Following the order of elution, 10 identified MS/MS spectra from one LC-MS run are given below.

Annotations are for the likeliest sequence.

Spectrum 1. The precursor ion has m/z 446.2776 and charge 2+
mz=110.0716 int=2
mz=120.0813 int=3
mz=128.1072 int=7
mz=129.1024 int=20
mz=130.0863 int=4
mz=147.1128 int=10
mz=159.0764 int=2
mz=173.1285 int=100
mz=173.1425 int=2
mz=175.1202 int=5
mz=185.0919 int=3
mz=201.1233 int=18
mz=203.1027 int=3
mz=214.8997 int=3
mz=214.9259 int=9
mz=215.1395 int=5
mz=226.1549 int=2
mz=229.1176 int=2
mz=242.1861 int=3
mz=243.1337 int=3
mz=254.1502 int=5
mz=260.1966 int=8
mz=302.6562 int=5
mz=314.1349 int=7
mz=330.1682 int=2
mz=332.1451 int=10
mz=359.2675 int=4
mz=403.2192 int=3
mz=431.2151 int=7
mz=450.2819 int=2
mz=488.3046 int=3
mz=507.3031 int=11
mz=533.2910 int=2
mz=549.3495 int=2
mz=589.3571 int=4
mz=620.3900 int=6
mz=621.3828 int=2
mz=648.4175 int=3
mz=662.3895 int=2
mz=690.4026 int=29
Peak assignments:
ion	m/z
immonium F	120.0813
b2+	159.0764
y1+	175.1202
b3-H2O+	254.1502
y3+	450.2819
y4+	507.3031
y5+	620.3900
Top candidate: GTILGFKR [0.90]; alternatively LEVVFRK as its M+1 isotope [0.05]
Modifications: none; Intensity explained: 10%; Residues whose order the peaks leave open: G1-T2, F6-K7

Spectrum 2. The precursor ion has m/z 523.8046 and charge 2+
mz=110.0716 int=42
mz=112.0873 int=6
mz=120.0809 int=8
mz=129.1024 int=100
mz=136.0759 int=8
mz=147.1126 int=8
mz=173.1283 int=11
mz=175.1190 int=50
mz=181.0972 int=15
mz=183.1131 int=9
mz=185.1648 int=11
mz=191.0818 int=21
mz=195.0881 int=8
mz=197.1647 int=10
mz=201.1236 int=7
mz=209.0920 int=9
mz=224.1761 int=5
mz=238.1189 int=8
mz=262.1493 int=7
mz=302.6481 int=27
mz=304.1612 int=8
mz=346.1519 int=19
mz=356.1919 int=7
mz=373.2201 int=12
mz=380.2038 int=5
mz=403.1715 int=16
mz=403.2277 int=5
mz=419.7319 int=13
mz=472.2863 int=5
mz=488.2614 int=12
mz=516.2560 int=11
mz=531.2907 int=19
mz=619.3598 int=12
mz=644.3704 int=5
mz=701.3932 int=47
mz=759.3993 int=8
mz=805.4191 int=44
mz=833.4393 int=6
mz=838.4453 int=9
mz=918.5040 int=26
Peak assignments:
ion	m/z
immonium R-NH3	112.0873
immonium F	120.0809
y1+	175.1190
b2-H2O+	224.1761
y3-NH3+	356.1919
y3+	373.2201
y4+	472.2863
y5+	619.3598
y7+	805.4191
y8+	918.5040
Top candidate: KLGEFVPTR [0.99]
Modifications: none; Intensity explained: 27%; Residues whose order the peaks leave open: G3-E4, P7-T8

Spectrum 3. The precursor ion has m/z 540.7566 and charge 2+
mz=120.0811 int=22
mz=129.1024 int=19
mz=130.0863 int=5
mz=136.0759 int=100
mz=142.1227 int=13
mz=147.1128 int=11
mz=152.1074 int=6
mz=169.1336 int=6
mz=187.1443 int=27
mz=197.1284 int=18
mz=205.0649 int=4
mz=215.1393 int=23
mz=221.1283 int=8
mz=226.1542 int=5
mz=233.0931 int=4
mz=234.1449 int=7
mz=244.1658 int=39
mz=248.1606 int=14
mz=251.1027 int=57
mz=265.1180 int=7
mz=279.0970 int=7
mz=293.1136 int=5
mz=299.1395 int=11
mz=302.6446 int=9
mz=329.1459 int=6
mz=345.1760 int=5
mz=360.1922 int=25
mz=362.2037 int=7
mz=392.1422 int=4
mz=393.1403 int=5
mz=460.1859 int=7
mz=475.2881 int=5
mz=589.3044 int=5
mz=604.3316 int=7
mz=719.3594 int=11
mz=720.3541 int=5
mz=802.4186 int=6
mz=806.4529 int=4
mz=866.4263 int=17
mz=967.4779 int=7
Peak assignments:
ion	m/z
y1-H2O+	129.1024
y1-NH3+	130.0863
immonium Y	136.0759
y1+	147.1128
int. VP-CO	169.1336
int. VP	197.1284
y2-H2O+	226.1542
y2+	244.1658
a2+	251.1027
b2+	279.0970
int. NVD	329.1459
b3+	393.1403
int. NVDM	460.1859
y5+	589.3044
y7+	802.4186
Top candidate: DYNVDMVPK [0.99]
Modifications: none; Intensity explained: 53%; Residues whose order the peaks leave open: D1-Y2, D5-V7
Probable second peptide in the scan: LTFDEIQSK (2+), giving b2+ 215.1393, y2+ 234.1449, y3+ 362.2037, y4+ 475.2881, y5+ 604.3316, b6+ 719.3594, y7+ 866.4263, y8+ 967.4779

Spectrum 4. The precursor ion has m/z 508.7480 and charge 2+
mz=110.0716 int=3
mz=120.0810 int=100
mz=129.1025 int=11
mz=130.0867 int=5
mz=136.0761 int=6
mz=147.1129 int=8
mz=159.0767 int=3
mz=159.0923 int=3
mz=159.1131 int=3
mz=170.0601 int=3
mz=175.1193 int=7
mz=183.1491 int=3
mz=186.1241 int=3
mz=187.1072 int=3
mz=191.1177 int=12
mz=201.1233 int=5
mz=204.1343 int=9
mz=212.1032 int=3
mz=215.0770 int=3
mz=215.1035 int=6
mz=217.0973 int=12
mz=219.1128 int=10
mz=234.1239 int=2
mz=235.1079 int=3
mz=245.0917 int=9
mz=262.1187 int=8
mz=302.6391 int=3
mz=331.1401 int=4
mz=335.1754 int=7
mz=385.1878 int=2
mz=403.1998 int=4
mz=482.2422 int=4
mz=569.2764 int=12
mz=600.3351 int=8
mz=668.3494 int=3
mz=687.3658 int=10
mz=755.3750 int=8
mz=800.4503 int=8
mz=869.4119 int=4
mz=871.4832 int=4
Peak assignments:
ion	m/z
immonium F	120.0810
y1-H2O+	129.1025
y1-NH3+	130.0867
y1+	147.1129
y2-H2O+	186.1241
y2-NH3+	187.1072
y2+	204.1343
int. SF-H2O	217.0973
a2+	234.1239
int. SF	235.1079
b2-NH3+	245.0917
b2+	262.1187
b3-H2O+	331.1401
y3+	335.1754
y4+	482.2422
y5+	569.2764
y6+	668.3494
y7+	755.3750
y8+	869.4119
Top candidate: FNSVSFMGK [0.99]
Modifications: none; Intensity explained: 67%; Protein: Photosystem II stability/assembly factor (LOC100843413, A0A0Q3H0S0); Residues whose order the peaks leave open: none

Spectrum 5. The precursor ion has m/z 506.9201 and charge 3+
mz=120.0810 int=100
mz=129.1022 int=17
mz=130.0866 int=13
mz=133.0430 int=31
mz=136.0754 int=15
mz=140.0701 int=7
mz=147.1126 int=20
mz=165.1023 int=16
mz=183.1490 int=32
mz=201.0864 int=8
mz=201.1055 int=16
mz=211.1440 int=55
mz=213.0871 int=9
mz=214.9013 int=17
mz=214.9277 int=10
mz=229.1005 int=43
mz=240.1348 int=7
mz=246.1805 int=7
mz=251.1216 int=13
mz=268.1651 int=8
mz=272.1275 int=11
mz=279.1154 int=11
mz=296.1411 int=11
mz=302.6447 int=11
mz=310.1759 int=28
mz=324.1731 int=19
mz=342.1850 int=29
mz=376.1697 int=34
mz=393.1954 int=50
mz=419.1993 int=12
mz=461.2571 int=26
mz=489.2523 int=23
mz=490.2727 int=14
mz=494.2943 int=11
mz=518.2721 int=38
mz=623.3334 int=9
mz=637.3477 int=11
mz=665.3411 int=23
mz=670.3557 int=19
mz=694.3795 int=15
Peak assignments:
ion	m/z
immonium F	120.0810
y1-H2O+	129.1022
y1-NH3+	130.0866
immonium C(cam)	133.0430
immonium Y	136.0754
y1+	147.1126
b4-NH3++	251.1216
y2+	310.1759
b5-H2O++	324.1731
b3+	419.1993
y4+	494.2943
b4+	518.2721
y5+	623.3334
a5+	637.3477
b5+	665.3411
y6+	694.3795
Top candidate: DRFVFC(+57.02)AEAIYK [0.99]
Modifications: carbamidomethylation on C6; Intensity explained: 44%; Residues whose order the peaks leave open: D1-F3, A9-I10

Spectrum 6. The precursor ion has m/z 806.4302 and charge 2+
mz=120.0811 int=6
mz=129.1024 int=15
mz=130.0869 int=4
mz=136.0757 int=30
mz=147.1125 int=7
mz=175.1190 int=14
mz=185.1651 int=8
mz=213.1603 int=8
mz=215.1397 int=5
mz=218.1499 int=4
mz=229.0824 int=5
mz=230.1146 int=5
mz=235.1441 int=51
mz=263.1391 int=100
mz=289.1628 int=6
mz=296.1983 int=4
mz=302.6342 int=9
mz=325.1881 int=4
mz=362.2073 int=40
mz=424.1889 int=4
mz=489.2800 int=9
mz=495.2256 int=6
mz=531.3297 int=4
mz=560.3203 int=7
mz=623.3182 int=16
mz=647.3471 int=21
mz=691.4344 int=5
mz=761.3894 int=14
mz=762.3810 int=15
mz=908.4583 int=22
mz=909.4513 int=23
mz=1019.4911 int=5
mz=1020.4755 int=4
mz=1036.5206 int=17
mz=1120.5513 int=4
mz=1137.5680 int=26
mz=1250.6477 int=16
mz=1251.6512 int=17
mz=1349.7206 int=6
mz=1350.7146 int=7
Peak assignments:
ion	m/z
immonium F	120.0811
immonium Y	136.0757
y1+	175.1190
int. VL-CO	185.1651
int. VL	213.1603
int. LT	215.1397
int. TQ	230.1146
a2+	235.1441
b2+	263.1391
y2+	289.1628
b3+	362.2073
y4+	489.2800
y5+	560.3203
y6+	647.3471
y7+	761.3894
y8+	908.4583
y9-NH3+	1019.4911
y9+	1036.5206
y10+	1137.5680
y11+	1250.6477
y11+ isotope	1251.6512
y12+	1349.7206
y12+ isotope	1350.7146
Top candidate: VYVLTQFNSASLNR [0.99]
Modifications: none; Intensity explained: 77%; Protein: Glucose-1-phosphate adenylyltransferase (LOC100839765, I1GNL6); Residues whose order the peaks leave open: V1-Y2, S11-L12

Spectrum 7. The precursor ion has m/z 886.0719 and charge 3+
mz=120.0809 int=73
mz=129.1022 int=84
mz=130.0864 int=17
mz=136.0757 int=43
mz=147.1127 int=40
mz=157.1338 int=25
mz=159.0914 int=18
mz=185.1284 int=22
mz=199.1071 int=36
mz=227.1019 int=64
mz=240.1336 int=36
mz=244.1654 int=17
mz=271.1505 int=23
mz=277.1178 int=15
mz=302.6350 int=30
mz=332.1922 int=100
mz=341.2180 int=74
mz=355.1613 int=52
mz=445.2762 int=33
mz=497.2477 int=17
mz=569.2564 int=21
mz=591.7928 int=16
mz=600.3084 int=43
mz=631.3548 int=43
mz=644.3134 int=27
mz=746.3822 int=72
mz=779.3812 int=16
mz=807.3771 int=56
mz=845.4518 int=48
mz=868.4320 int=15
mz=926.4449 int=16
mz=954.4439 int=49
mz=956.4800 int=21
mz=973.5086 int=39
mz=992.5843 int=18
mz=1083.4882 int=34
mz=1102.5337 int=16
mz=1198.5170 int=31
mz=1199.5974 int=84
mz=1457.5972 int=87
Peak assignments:
ion	m/z
immonium F	120.0809
y1-H2O+	129.1022
y1-NH3+	130.0864
immonium Y	136.0757
y1+	147.1127
immonium W	159.0914
int. PE-CO	199.1071
int. PE	227.1019
b3+	271.1505
int. EF	277.1178
y3+	332.1922
int. PEQ	355.1613
y4+	445.2762
b5+	497.2477
int. PEQVD	569.2564
y10-NH3++	591.7928
y10++	600.3084
y5+	631.3548
b6+	644.3134
y6+	746.3822
a7+	779.3812
b7+	807.3771
y7+	845.4518
a8+	926.4449
b8+	954.4439
y8-NH3+	956.4800
y8+	973.5086
b9+	1083.4882
b10+	1198.5170
y10+	1199.5974
b13+	1457.5972
Top candidate: GGRPEFYFEDGSDPEQVDWIGQK [0.99]
Modifications: none; Intensity explained: 84%; Protein: NAD(P)-binding domain-containing protein (LOC100824992, I1HMZ2); Residues whose order the peaks leave open: G1-R3, P4-E5, G11-D13, P14-E15, G21-Q22

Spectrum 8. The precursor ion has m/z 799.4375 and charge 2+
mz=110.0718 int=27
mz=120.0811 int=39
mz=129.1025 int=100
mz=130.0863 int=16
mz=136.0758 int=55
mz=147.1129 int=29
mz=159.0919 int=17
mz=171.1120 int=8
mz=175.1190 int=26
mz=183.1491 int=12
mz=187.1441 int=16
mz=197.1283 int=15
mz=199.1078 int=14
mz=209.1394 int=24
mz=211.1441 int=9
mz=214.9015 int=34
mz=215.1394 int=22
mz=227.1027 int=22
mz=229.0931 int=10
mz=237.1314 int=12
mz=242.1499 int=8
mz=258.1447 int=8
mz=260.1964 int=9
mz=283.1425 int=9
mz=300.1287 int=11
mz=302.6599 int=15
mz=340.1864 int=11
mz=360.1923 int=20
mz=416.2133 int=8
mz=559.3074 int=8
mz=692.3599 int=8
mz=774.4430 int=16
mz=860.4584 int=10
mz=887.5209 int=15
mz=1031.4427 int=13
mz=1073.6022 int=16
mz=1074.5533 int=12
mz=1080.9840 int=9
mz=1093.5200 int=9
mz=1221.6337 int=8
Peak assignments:
ion	m/z
immonium F	120.0811
y1-H2O+	129.1025
y1-NH3+	130.0863
immonium Y	136.0758
y1+	147.1129
immonium W	159.0919
a2+	187.1441
b2-H2O+	197.1283
b2+	215.1394
y2-H2O+	258.1447
b3-H2O+	360.1923
y6+	774.4430
y7+	887.5209
y8+	1073.6022
Top candidate: ITYFWIKEQLEK [0.90]
Modifications: none; Intensity explained: 53%; Protein: NAD-dependent epimerase/dehydratase domain-containing protein (LOC100824332, I1IKR6); Residues whose order the peaks leave open: I1-T2, Y3-F4, K7-E11

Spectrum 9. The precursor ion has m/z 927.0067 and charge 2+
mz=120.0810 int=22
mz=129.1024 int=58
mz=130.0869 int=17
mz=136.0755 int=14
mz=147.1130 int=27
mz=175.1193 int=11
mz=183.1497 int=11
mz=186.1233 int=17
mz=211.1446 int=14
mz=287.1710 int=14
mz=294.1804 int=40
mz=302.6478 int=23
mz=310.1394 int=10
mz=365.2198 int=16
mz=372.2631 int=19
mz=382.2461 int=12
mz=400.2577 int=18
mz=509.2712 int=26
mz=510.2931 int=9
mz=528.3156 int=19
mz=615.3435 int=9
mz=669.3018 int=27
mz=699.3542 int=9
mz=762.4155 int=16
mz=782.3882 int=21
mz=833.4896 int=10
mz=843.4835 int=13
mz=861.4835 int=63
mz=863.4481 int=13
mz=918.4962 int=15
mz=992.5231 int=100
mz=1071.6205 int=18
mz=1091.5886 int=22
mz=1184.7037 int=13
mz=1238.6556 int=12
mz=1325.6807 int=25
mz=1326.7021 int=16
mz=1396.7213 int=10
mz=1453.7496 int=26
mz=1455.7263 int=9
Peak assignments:
ion	m/z
immonium F	120.0810
y1-H2O+	129.1024
y1-NH3+	130.0869
y1+	147.1130
int. PI-CO	183.1497
b2+	186.1233
int. PI	211.1446
b3+	287.1710
y2+	294.1804
y3+	365.2198
a4+	372.2631
b4-H2O+	382.2461
b4+	400.2577
y5+	509.2712
b6+	528.3156
b7+	615.3435
y6+	669.3018
b8+	762.4155
y7+	782.3882
a9+	833.4896
b9-H2O+	843.4835
b9+	861.4835
precursor-NH3++	918.4962
y9+	992.5231
b11+	1071.6205
y10+	1091.5886
b12+	1184.7037
y11+	1238.6556
y12+	1325.6807
y13+	1396.7213
y14+	1453.7496
Top candidate: KGTIGASFVPILC(+57.02)GSAFK [0.99]
Modifications: carbamidomethylation on C13; Intensity explained: 86%; Protein: Elongation factor G, chloroplastic (LOC100820968, A0A0Q3E7E5); Residues whose order the peaks leave open: K1-G2, P10-I11, G14-S15

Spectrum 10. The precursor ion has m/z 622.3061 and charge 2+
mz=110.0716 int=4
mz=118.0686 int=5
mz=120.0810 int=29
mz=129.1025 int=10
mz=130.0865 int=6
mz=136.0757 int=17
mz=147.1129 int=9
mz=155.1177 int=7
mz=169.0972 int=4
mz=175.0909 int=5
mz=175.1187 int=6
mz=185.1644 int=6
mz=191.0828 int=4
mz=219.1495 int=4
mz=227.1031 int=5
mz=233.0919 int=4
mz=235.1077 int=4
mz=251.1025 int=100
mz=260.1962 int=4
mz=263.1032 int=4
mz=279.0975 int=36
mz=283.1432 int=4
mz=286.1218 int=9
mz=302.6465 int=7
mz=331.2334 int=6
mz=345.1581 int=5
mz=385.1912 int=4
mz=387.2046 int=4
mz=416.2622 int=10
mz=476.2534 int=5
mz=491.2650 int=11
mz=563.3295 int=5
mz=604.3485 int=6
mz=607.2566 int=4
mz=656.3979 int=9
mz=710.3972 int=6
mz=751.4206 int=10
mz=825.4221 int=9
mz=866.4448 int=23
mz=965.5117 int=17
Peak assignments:
ion	m/z
immonium F	120.0810
y1-H2O+	129.1025
y1-NH3+	130.0865
immonium Y	136.0757
y1+	147.1129
int. DF-CO	235.1077
a2+	251.1025
y2+	260.1962
int. DF	263.1032
b2+	279.0975
y3+	331.2334
int. LC(+57.02)A	345.1581
y4+	491.2650
y5+	604.3485
y6+	751.4206
y7+	866.4448
y8+	965.5117
Top candidate: DYVDFLC(+57.02)ALK [0.99]
Modifications: carbamidomethylation on C7; Intensity explained: 69%; Protein: Subtilisin-like protease (LOC100833972, A0A0Q3RMQ7); Residues whose order the peaks leave open: D1-Y2

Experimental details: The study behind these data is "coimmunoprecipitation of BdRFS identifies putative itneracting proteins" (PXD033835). The biological material was derived from Brachypodium distachyon. Co-IP eluates run briefly on 12.5% SDS-PAGE, excised as single band, reduced, alkylated, in-gel trypsin digested; nanoLC on C18 PepMap 25 cm, 30 min gradient; Q Exactive HF-X top-15 DDA with HCD. The sample: material: leaf; health: healthy; extract: co-immunoprecipitation eluate, in-gel trypsin digest. Proteolysis was carried out with trypsin. The peptide ions were fragmented by HCD.